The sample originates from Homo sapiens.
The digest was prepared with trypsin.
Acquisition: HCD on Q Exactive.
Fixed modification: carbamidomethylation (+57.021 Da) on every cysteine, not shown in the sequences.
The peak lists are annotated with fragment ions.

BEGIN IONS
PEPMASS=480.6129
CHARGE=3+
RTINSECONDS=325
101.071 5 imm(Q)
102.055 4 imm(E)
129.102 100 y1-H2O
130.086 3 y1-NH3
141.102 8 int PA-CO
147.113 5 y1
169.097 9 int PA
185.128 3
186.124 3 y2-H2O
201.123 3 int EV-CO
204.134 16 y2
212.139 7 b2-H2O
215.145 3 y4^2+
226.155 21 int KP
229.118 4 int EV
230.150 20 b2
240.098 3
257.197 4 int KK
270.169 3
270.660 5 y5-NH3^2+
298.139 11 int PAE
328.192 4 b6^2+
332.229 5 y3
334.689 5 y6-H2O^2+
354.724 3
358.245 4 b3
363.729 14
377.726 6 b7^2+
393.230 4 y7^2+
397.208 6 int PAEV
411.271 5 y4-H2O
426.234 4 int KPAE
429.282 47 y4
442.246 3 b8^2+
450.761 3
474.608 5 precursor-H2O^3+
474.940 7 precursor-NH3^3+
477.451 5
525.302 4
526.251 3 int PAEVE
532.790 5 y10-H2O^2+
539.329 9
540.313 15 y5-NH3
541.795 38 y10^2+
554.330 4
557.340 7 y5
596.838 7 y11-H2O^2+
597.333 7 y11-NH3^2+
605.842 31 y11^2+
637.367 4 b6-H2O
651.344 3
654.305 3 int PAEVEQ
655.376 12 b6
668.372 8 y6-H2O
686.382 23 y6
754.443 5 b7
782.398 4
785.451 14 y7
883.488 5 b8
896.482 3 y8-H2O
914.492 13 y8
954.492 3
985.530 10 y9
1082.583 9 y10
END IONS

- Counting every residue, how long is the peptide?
  The peptide is 13 residues long.

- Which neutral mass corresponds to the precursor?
  Mass (neutral) 1438.817 Da, computed as (m/z − 1.00728) × 3.

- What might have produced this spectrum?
  1. TKKPAEVEQPKGK | 99%

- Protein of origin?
  Triadin (TRDN, Q13061), residues 383 to 395.